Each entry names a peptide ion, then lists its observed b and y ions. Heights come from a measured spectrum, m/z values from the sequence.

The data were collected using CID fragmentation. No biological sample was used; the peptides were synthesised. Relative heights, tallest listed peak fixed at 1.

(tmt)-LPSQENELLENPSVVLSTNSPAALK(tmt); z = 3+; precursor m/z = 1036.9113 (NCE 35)
	343.254, 0.21 (b1)
	364.747, 0.03 (y5 2+)
	376.276, 0.39 (y1)
	408.263, 0.01 (y6 2+)
	465.285, 0.03 (y7 2+)
	489.360, 0.31 (y2)
	515.808, 0.03 (y8 2+)
	527.339, 0.08 (b3)
	559.324, 0.06 (y9 2+)
	560.397, 0.12 (y3)
	615.866, 0.03 (y10 2+)
	631.434, 0.12 (y4)
	655.398, 0.08 (b4)
	665.401, 0.03 (y11 2+)
	714.935, 0.12 (y12 2+)
	728.487, 1.00 (y5)
	784.440, 0.10 (b5)
	806.977, 0.37 (y14 2+)
	815.519, 0.51 (y6)
	863.999, 0.07 (y15 2+)
	898.483, 0.07 (b6)
	928.520, 0.10 (y16 2+)
	929.562, 0.50 (y7)
	985.062, 0.14 (y17 2+)
	1027.526, 0.14 (b7)
	1106.125, 0.08 (y19 2+)
	1117.641, 0.33 (y9)
	1140.610, 0.21 (b8)
	1163.147, 0.06 (y20 2+)
	1227.668, 0.06 (y21 2+)
	1230.725, 0.19 (y10)
	1253.694, 0.25 (b9)
	1291.697, 0.04 (y22 2+)
	1329.794, 0.18 (y11)
	1382.736, 0.47 (b10)
	1383.740, 0.31 (y24 2+)
	1428.862, 0.07 (y12)
	1496.779, 0.61 (b11)
	1593.832, 0.03 (b12)
	1612.947, 0.04 (y14)
	1680.864, 0.04 (b13)
	1726.990, 0.03 (y15)
	1779.933, 0.22 (b14)
	1879.001, 0.10 (b15)
	1992.085, 0.04 (b16)

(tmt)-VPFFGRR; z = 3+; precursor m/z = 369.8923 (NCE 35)
	175.119, 0.41 (y1)
	194.624, 0.03 (y3 2+)
	268.159, 0.23 (y4 2+)
	329.239, 1.00 (b1)
	331.220, 0.04 (y2)
	341.693, 0.09 (y5 2+)
	388.242, 0.32 (y3)
	390.219, 0.78 (y6 2+)
	426.291, 0.06 (b2)
	467.279, 0.58 (b6 2+)
	535.310, 0.16 (y4)
	573.360, 0.77 (b3)
	682.378, 0.01 (y5)
	720.428, 0.04 (b4)
	777.450, 0.03 (b5)
	779.431, 0.03 (y6)

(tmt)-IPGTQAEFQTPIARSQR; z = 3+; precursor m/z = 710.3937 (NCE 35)
	343.254, 0.25 (b1)
	390.210, 0.02 (y3)
	414.246, 0.01 (y7 2+)
	464.770, 0.01 (y8 2+)
	497.328, 0.01 (b3)
	598.376, 0.02 (b4)
	602.333, 0.34 (y10 2+)
	617.348, 0.01 (y5)
	666.855, 0.02 (y11 2+)
	702.373, 0.02 (y12 2+)
	726.435, 0.03 (b5)
	797.472, 0.03 (b6)
	816.926, 0.01 (y14 2+)
	827.485, 0.03 (y7)
	845.437, 0.02 (y15 2+)
	870.486, 0.02 (b14 2+)
	893.963, 1.00 (y16 2+)
	926.514, 0.16 (b7)
	928.532, 0.02 (y8)
	978.031, 0.07 (b16 2+)
	1073.583, 0.02 (b8)
	1201.641, 0.01 (b9)
	1302.689, 0.01 (b10)

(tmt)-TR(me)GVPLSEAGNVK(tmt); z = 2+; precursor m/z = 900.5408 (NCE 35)
	331.218, 0.07 (b1)
	376.276, 0.53 (y1)
	475.344, 0.22 (y2)
	477.800, 0.01 (b7 2+)
	501.335, 0.13 (b2)
	542.322, 0.06 (b8 2+)
	558.356, 0.07 (b3)
	572.332, 0.06 (y9 2+)
	577.840, 0.03 (b9 2+)
	589.387, 0.11 (y3)
	606.351, 0.09 (b10 2+)
	621.866, 0.01 (y10 2+)
	646.409, 0.27 (y4)
	657.424, 0.25 (b4)
	663.372, 0.32 (b11 2+)
	712.907, 0.08 (b12 2+)
	717.446, 0.67 (y5)
	735.435, 0.06 (y12 2+)
	754.477, 0.02 (b5)
	846.488, 0.13 (y6)
	867.561, 0.47 (b6)
	933.520, 0.20 (y7)
	954.593, 0.10 (b7)
	1046.604, 0.04 (y8)
	1083.636, 0.60 (b8)
	1143.657, 1.00 (y9)
	1154.673, 0.18 (b9)
	1211.695, 0.11 (b10)
	1242.725, 0.09 (y10)
	1299.747, 0.41 (y11)
	1325.737, 0.24 (b11)
	1424.806, 0.38 (b12)
	1469.864, 0.02 (y12)

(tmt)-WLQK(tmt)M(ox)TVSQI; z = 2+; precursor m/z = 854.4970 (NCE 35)
	347.193, 0.03 (y3)
	416.250, 0.32 (b1)
	529.334, 0.31 (b2)
	547.309, 0.02 (y5)
	581.346, 0.15 (b5 2+)
	631.870, 0.54 (b6 2+)
	657.392, 0.24 (b3)
	681.404, 1.00 (b7 2+)
	694.344, 0.07 (y6)
	724.920, 0.51 (b8 2+)
	788.950, 0.97 (b9 2+)
	1014.650, 0.20 (b4)
	1051.602, 0.14 (y7)
	1161.685, 0.08 (b5)
	1179.661, 0.17 (y8)
	1262.733, 0.05 (b6)
	1292.745, 0.19 (y9)
	1361.802, 0.08 (b7)
	1448.834, 0.05 (b8)